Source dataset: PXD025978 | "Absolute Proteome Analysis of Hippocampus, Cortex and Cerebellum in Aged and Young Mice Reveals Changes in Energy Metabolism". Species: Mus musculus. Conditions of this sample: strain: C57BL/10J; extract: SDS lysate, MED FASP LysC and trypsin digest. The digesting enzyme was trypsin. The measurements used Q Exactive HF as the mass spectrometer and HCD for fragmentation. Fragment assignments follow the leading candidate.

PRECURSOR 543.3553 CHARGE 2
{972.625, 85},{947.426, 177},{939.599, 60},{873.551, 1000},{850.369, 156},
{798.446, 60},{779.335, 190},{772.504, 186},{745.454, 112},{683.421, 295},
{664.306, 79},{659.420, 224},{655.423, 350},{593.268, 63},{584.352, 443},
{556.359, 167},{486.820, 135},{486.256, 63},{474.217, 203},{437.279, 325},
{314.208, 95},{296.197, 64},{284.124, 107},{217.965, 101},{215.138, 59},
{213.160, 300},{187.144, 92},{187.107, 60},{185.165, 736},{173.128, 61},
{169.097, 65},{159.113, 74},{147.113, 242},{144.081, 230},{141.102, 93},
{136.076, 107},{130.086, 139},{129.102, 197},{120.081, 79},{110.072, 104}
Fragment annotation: 147.113 = y1; 659.420 = y6; 772.504 = y7; 873.551 = y8; 437.279 = y8++; 972.625 = y9; 213.160 = b2; 314.208 = b3; 939.599 = b9; 129.102 = y1-H2O; 130.086 = y1-NH3; 296.197 = b3-H2O; 185.165 = a2; 187.144 = int(TI-CO); 215.138 = int(TI)
Best candidate: LVTIIRSGVK (very strong)
Chemical formula: C49H92N14O13
Precursor neutral mass: 1084.696 Da
Order not shown by the fragments: I5-V9